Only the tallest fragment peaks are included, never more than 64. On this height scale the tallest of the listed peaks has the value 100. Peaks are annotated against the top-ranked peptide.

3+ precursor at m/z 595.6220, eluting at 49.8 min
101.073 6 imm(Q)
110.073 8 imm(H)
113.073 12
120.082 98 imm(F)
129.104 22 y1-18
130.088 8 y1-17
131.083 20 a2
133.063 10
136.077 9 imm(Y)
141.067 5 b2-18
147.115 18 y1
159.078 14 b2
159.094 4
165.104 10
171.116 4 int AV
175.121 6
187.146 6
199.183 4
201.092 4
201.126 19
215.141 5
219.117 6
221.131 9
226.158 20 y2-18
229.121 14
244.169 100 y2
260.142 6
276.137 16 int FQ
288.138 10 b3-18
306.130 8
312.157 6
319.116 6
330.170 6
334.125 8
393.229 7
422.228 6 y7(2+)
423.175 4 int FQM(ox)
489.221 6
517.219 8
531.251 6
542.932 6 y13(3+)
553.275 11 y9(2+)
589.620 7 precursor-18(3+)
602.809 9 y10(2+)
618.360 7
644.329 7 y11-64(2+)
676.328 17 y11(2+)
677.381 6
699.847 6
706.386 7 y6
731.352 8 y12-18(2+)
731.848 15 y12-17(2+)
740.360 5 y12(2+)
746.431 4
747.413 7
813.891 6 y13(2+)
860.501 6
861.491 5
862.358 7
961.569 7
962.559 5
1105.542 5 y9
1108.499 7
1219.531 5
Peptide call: GTFQM(ox)VFDHYEAVPK, secure, 99%
Modified residues: oxidation on M5
Calculated monoisotopic mass: 1783.8240 Da
Mass error: +11.3 ppm
Measured neutral mass: 1783.844 Da
Order not shown by the fragments: G1-T2, F7-D8, Y10-V13

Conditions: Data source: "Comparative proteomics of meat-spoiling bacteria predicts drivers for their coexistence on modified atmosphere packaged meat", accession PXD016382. Sample conditions: material: bacterial cells; medium: meat simulation medium; time: exponential growth phase. For digestion, trypsin was used. Mass spectrometer: Q Exactive HF-X. Fragmentation method: HCD.